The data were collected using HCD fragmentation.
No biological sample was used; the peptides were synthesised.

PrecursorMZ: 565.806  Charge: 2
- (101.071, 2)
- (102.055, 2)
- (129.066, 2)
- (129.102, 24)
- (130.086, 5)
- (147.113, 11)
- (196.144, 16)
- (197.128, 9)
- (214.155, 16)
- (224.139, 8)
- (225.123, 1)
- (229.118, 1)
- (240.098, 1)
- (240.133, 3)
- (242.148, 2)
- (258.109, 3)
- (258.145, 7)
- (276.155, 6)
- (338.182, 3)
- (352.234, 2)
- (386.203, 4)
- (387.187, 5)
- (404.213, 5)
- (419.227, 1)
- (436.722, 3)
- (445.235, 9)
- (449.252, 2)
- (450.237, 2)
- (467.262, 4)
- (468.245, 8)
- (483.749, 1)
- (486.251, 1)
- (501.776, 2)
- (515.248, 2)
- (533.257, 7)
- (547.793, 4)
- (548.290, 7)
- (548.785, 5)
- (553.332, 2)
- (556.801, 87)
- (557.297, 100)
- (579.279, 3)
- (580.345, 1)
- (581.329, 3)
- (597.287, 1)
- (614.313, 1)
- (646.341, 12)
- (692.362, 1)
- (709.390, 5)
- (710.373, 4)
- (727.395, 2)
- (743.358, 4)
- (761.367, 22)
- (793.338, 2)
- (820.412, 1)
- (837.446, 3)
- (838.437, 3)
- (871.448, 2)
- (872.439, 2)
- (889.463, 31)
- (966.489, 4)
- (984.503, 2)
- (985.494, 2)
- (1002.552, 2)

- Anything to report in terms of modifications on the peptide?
  No reportable modification.

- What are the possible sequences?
  QIKDLEQEK (almost certain)

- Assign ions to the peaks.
  p-NH3²⁺ 557.297
p-H2O²⁺ 556.801
y7 889.463
y1-H2O 129.102
y6 761.367
a2 214.155
y5 646.341
y1 147.113
y7²⁺ 445.235
b4-NH3 468.245
b2-H2O 224.139
y2-H2O 258.145
y4 533.257
y2 276.155
y1-NH3 130.086
y3 404.213
y3-NH3 387.187
b6-H2O 709.390
b8-H2O 966.489
b4-H2O 467.262
y3-H2O 386.203
y6-H2O 743.358
b6-NH3 710.373
b7-H2O 837.446
b5-NH3 581.329
y7-NH3²⁺ 436.722
b7-NH3 838.437
int. EQ 258.109
b2 242.148
y7-NH3 872.439
Imm-E 102.055
a1 101.071
b6 727.395
y7-H2O 871.448
y8 1002.552
b3-H2O 352.234
y4-H2O 515.248
b8 984.503
y8²⁺ 501.776
b7-H2O²⁺ 419.227
b5-H2O 580.345
b8-H2O²⁺ 483.749
b2-NH3 225.123
int. DL 229.118
int. EQ-H2O 240.098

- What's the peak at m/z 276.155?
  The peak at m/z 276.155 belongs to y2, i.e. the last 2 residues (EK), charge 1+.

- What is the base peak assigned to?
  m/z 557.297 corresponds to p-NH3²⁺, i.e. the whole peptide after loss of ammonia.